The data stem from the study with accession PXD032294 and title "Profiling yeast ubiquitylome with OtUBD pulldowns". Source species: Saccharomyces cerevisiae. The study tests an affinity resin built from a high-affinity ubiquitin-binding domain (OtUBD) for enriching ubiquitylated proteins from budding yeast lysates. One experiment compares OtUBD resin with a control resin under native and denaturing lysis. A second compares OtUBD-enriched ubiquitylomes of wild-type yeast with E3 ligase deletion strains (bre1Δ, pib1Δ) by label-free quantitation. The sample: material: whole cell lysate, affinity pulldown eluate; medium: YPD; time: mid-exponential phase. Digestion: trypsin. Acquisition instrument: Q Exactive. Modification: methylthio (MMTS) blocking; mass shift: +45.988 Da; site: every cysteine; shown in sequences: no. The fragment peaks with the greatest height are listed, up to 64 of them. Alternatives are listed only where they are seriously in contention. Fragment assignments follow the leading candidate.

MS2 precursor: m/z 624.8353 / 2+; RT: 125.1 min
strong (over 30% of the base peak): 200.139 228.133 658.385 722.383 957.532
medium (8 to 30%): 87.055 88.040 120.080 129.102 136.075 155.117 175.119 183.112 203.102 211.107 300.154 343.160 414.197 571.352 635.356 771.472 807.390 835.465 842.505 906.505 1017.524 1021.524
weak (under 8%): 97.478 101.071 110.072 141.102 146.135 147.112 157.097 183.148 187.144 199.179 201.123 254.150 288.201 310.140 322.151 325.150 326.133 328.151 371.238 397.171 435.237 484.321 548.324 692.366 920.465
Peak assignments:
175.12	y1 +R
322.15	y2 +M[Oxidation]
435.24	y3 +I
548.32	y4 +I
635.36	y5 +S
722.38	y6 +S
835.47	y7 +L
906.51	y8 +A
1021.52	y9 +D
228.13	b2 +NL
343.16	b3 +D
414.20	b4 +A
371.24	y3-CH4SO
484.32	y4-CH4SO
571.35	y5-CH4SO
658.39	y6-CH4SO
771.47	y7-CH4SO
842.51	y8-CH4SO
957.53	y9-CH4SO
211.11	b2-NH3
325.15	b3-H2O
326.13	b3-NH3
397.17	b4-NH3
87.06	a1
200.14	a2
183.11	int. LS-H2O
201.12	int. LS
300.15	int. LDA
88.04	imm D
Peptide call: NLDALSSIIM[Oxidation]R, near certain
Molecular formula: C52H93N15O18S
Monoisotopic mass: 1247.6544 Da
Matched intensity: 81%
Bonds covered: 9 of 10
Observed mass: 1247.656 Da
Stretches of unproven order: N1-L2